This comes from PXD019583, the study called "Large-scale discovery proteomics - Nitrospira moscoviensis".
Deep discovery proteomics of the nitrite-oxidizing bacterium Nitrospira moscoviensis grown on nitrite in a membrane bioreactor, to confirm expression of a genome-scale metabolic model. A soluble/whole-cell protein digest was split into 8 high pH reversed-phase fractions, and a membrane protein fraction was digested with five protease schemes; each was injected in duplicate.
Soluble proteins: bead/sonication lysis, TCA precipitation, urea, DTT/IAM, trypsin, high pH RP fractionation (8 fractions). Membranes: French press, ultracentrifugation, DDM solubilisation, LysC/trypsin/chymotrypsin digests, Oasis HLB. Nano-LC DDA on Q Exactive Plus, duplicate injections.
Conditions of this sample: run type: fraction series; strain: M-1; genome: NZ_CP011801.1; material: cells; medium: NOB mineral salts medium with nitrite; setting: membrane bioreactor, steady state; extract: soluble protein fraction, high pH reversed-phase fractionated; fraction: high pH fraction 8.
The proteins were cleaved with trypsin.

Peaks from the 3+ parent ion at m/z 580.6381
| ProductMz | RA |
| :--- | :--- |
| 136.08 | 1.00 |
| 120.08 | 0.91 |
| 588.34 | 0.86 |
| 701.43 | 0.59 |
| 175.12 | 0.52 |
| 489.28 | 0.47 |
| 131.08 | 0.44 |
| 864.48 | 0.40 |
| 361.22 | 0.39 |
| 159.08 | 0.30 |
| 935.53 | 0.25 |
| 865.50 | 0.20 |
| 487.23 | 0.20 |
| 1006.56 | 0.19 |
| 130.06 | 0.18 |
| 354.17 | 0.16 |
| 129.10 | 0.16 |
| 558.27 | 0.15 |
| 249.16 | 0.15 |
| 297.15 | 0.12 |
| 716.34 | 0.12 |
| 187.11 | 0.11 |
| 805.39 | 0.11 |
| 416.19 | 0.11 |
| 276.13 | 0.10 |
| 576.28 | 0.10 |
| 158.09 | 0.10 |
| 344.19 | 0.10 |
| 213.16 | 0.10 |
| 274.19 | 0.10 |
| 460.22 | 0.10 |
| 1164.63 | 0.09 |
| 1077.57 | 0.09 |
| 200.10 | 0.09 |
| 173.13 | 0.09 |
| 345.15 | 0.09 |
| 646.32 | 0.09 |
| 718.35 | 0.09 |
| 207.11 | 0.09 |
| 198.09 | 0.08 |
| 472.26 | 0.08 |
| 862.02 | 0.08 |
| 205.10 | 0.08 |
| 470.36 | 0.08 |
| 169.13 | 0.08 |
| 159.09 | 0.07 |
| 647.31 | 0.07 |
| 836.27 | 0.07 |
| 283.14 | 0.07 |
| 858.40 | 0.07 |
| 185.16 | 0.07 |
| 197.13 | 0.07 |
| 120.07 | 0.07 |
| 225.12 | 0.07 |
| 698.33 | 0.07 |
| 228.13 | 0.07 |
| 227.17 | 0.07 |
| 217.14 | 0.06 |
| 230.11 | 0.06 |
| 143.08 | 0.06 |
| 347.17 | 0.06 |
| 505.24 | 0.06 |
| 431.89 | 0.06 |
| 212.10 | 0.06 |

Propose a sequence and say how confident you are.
SAFGAAASAAAYLVQSVR
ID confidence: secure, 99%

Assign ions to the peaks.
120.08 imm(F); 131.08 a_2; 136.08 imm(Y); 143.08 int. AA; 158.09 y_1-NH3; 159.08 b_2; 175.12 y_1; 185.16 int. LV-CO; 187.11 int. SV; 200.10 int. GAA; 205.10 int. FG; 212.10 int. AAS-H2O; 213.16 int. LV; 228.13 int. VQ; 230.11 int. AAS; 274.19 y_2; 276.13 int. AFG; 344.19 y_3-NH3; 345.15 b_4-H2O; 347.17 int. AFGA; 361.22 y_3; 416.19 b_5-H2O; 487.23 b_6-H2O; 489.28 y_4; 505.24 b_6; 558.27 b_7-H2O; 576.28 b_7; 588.34 y_5; 701.43 y_6; 716.34 b_9-H2O; 805.39 b_10; 858.40 b_11-H2O; 864.48 y_7; 935.53 y_8; 1006.56 y_9; 1164.63 y_11

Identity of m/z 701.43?
What appears at m/z 701.43 is y_6, namely the last 6 residues (LVQSVR), charge 1+.

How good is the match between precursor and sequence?
Theoretical m/z = 580.6407, thus error = -4.5 ppm.